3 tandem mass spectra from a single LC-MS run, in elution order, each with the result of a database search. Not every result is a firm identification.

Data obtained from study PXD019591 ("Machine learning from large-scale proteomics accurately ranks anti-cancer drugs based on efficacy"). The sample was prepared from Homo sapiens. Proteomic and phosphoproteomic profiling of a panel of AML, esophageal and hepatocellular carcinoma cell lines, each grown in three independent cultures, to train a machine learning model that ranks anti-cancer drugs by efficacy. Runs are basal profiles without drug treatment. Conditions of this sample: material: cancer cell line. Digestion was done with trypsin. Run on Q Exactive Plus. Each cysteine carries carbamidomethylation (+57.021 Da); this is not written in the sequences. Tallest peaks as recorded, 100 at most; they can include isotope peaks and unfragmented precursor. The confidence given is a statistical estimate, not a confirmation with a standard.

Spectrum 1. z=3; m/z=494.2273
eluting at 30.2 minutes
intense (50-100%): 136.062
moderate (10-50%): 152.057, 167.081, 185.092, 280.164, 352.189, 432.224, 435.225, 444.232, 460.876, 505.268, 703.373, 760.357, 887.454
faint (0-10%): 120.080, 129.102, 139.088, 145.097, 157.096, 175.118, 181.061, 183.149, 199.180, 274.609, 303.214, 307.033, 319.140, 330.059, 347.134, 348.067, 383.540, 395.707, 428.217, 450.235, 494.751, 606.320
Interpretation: ESS[+79.9663]PIPSPTSDRK
Reliability: leaning
Alternative assignments: ES[+79.9663]SPIPSPTSDRK, doubtful
Positional isomers that this scan does not fully resolve.
Ion assignments (first sequence): y2 303.21, y4 505.27, y5 606.32, y6 703.37, y6^2 352.19, y7^2 395.71, y8 887.45, y8^2 444.23, y1-H2O 129.10, y8-H2O^2 435.23

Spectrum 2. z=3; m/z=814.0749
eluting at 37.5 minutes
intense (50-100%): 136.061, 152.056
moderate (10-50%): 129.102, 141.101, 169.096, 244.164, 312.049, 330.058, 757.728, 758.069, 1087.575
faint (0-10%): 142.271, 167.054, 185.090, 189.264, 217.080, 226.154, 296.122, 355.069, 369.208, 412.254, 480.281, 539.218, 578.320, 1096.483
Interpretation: APPTLQAETATKPQATSAPS[+79.9663]PAPK
Reliability: tentative
Ion assignments: y2 244.16, y4 412.25, b2 169.10, b5 480.28, y1-H2O 129.10, y2-H2O 226.15, y6-H3PO4 578.32, y22-H3PO4^2 1087.58, a2 141.10

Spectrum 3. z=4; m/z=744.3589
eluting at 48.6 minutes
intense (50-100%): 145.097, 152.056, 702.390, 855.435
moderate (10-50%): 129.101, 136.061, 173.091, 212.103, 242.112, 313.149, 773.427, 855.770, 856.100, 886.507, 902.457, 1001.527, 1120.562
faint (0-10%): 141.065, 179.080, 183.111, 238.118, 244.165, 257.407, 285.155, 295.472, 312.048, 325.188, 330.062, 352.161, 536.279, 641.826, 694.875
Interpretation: TAS[+79.9663]APNLAETEKETAEHLDLAGASSRPK
Reliability: fairly confident
Molecular formula: C121H201N36O49P
Ion assignments: y2 244.17, y7 702.39, y8 773.43, y9 886.51, y10 1001.53, y21^2 1120.56, y24^3 855.44, b2 173.09, y1-H2O 129.10, b3-H3PO4 242.11, b4-H3PO4 313.15, a2 145.10, internal PN 212.10, internal PNL 325.19, y24^3+i 855.77, y24^3+2i 856.10